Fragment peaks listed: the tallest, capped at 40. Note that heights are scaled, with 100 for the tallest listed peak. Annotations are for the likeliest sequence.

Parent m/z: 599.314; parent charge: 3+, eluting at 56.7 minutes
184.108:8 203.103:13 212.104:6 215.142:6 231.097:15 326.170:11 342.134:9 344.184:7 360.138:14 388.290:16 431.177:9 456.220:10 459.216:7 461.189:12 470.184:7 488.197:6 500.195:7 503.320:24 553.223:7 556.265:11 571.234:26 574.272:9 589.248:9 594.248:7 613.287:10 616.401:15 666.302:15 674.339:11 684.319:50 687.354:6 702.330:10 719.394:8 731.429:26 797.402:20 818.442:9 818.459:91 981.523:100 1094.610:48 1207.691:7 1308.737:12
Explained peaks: 388.29 y3, 503.32 y4, 616.40 y5, 731.43 y6, 818.46 y7, 981.52 y8, 1094.61 y9, 1207.69 y10, 1308.74 y11, 719.39 y12^2+, 488.20 b5, 589.25 b6, 702.33 b7, 212.10 b3-18, 470.18 b5-18, 571.23 b6-18, 684.32 b7-18, 797.40 b8-18, 203.10 int(TE-28), 231.10 int(TE), 326.17 int(ETI-18), 344.18 int(ETI), 360.14 int(TEE), 431.18 int(SDID), 461.19 int(TEET)
Proposed sequence: AGTEETILYSDIDLKK
Confidence in the match: 99%
Close rivals: none in contention
PTMs: none | Formula: C79H130N18O29 | Calculated mass: 1794.9251 Da | Explained intensity: 81% | Cleavages seen: 10 of 15 | Source protein: Omega-amidase NIT2 (Nit2, Q497B0) | Position in protein: 235-250 | Organism: Rattus norvegicus | Precursor neutral mass: 1794.920 Da

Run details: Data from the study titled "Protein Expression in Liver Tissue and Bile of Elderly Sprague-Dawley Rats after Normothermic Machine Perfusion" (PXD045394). Organism of origin: Rattus norvegicus. For digestion, trypsin was used. Instrument used: impact II.